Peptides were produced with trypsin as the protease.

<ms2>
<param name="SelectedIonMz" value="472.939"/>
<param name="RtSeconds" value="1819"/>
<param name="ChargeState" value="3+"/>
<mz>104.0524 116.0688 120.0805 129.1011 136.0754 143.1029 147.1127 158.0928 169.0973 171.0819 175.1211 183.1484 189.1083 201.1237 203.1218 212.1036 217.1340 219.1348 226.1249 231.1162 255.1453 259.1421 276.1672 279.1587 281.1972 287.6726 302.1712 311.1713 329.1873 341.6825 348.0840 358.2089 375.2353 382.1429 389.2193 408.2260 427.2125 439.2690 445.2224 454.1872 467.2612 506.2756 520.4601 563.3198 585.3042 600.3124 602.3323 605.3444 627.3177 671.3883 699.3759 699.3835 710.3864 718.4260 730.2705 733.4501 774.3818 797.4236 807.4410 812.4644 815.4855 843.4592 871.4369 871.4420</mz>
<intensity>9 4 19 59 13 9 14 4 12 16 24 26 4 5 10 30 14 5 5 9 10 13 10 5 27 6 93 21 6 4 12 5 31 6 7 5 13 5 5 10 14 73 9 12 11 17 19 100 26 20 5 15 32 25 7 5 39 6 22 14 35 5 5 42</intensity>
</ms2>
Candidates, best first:
1. YKPNVPIVMVTR (99%)
Mods: none; Formula: C65H109N17O16S; Calculated mass: 1415.7959 Da; Share of listed intensity explained: 43%; Backbone bonds with an ion: 9 of 11; Order not shown by the fragments: Y1-K2, N4-V5
Marked peaks:
605.3444: y5
506.2756: y4
815.4855: y7
375.2353: y3
718.4260: y6
175.1211: y1
311.1713: int PNV
671.3883: a6
602.3323: b5
699.3835: b6
467.2612: parent-NH3+++
812.4644: b7
136.0754: imm. Y
259.1421: y2-NH3
563.3198: y10++
585.3042: b5-NH3
276.1672: y2
104.0524: imm. M
389.2193: b3
439.2690: int KPNV
358.2089: y3-NH3
408.2260: int PNVP
158.0928: y1-NH3
341.6825: b6-NH3++